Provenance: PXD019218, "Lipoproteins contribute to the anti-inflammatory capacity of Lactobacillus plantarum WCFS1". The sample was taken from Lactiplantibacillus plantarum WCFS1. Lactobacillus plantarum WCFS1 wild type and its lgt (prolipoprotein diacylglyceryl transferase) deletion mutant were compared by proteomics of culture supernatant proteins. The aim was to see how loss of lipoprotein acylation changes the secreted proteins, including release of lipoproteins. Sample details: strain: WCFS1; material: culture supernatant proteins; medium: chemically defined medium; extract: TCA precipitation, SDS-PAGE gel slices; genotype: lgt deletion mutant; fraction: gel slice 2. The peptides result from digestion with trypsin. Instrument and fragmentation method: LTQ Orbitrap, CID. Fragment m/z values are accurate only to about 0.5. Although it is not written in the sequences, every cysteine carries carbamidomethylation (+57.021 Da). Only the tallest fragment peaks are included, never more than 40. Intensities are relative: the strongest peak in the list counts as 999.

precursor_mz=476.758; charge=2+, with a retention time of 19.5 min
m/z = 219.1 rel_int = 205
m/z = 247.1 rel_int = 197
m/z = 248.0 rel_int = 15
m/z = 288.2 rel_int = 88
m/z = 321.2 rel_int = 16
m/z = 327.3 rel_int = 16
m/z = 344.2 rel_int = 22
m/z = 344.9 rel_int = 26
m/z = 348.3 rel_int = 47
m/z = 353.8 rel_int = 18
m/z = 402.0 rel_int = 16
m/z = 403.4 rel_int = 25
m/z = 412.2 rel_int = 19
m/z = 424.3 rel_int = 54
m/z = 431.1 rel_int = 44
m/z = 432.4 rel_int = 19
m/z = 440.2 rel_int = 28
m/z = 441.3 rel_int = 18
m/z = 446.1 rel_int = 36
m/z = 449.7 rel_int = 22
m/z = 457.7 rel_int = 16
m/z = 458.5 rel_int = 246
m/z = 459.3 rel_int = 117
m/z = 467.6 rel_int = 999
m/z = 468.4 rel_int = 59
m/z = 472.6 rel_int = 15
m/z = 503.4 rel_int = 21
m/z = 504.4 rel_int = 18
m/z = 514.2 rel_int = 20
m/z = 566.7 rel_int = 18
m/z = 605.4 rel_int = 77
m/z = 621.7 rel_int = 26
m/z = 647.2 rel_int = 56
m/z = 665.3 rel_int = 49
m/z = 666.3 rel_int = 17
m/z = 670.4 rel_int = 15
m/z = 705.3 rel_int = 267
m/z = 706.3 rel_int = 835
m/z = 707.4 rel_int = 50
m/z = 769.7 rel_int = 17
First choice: FVTTTN[+0.9840]IR
Estimated confidence: 95%
Modifications: deamidation on N6
Matched intensity: 68%
Backbone bonds with an ion: 4 of 7
Protein: Cell wall hydrolase/muramidase (acm2, F9URD9)
Explained peaks:
ion	m/z
a2+	219.1
b2+	247.1
y2+	288.2
b3+	348.3
y3+	403.4
b4-H2O+	431.1
p-H2O++	467.6
y5+	605.4
b6+	665.3
b6+ M+1	666.3
y6+	706.3
y6+ M+1	707.4